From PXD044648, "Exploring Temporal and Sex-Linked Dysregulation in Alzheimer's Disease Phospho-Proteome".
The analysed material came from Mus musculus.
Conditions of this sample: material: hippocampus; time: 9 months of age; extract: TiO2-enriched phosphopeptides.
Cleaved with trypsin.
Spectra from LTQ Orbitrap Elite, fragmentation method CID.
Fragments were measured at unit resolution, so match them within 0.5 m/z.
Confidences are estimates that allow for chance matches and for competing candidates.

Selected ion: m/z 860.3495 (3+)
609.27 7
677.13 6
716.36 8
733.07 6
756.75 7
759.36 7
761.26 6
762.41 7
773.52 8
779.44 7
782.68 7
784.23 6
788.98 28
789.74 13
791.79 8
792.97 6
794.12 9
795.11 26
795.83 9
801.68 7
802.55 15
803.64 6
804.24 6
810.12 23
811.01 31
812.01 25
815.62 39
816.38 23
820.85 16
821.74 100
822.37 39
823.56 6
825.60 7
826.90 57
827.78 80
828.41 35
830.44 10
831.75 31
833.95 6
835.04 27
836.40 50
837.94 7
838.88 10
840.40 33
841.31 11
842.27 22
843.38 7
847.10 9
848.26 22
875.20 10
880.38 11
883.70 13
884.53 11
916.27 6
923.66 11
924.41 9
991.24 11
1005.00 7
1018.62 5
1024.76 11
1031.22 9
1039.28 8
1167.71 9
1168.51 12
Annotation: none
First choice: unidentified
Precursor neutral mass: 2578.027 Da